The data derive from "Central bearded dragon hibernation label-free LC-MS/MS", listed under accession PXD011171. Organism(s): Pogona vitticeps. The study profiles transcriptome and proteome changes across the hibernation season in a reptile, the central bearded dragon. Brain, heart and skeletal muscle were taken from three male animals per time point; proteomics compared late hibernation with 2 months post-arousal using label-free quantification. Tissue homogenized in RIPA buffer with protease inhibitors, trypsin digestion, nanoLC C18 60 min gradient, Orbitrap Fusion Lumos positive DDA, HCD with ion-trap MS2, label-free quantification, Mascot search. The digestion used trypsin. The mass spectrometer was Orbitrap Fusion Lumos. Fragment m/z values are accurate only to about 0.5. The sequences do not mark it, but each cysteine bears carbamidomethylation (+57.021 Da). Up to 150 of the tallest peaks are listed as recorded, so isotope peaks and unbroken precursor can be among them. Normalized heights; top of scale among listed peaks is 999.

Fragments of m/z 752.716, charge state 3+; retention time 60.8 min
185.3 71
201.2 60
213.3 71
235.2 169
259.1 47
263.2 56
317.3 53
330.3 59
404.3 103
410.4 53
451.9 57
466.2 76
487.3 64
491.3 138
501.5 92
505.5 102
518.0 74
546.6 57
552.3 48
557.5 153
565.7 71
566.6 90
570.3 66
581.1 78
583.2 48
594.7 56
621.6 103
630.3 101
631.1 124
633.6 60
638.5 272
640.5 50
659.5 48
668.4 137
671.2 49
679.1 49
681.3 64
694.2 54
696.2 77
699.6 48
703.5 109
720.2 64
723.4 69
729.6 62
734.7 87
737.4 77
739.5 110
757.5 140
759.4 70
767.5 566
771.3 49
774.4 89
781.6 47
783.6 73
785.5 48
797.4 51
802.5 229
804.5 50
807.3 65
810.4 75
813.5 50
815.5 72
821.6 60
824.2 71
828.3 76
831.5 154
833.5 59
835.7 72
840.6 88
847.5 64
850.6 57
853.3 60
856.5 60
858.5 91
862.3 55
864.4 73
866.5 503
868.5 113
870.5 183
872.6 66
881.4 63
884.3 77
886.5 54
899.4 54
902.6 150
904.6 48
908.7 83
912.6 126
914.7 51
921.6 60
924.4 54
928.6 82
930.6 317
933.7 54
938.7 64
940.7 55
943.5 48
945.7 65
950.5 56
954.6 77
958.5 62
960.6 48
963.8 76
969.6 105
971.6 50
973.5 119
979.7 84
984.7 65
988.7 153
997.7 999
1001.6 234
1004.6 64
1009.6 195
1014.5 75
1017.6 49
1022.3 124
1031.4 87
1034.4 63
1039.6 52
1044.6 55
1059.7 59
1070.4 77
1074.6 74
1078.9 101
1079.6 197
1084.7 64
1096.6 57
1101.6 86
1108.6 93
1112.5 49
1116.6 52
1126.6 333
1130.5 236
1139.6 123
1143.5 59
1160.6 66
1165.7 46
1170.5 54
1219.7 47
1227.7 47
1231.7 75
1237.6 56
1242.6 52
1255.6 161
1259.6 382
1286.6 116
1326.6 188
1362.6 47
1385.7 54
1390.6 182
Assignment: VYGLRNVQAEEMVEFSSGLK
Assignment confidence: almost certain, 99%
Also possible: none found
Modified residues: none | Chemical formula: C99H158N26O32S | Monoisotopic mass: 2255.1256 Da | Intensity explained: 41% | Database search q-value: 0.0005 | Protein: ATP synthase subunit alpha (ATP5F1A, A0ABM5FUJ3) | Protein positions: 84-103 | Protein's organism: Pogona vitticeps | Observed mass: 2255.126 Da | Order taken from the database: V1-Y2, G3-N6, G18-K20
Identified fragments: 235.2 -> a2+, 263.2 -> b2+, 317.3 -> y3+, 404.3 -> y4+, 491.3 -> y5+, 501.5 -> b9++, 621.6 -> b11-H2O++, 630.3 -> b11++, 638.5 -> y6+, 703.5 -> b6+, 767.5 -> y7+, 785.5 -> b7-NH3+, 802.5 -> b7+, 866.5 -> y8+, 902.6 -> a8+, 912.6 -> b8-H2O+ or y16++, 930.6 -> b8+, 988.7 -> y18-H2O++, 997.7 -> y18++, 1001.6 -> b9+, 1108.6 -> y10-H2O+, 1126.6 -> y10+, 1130.5 -> b10+, 1255.6 -> y11+, 1259.6 -> b11+, 1326.6 -> y12+, 1390.6 -> b12+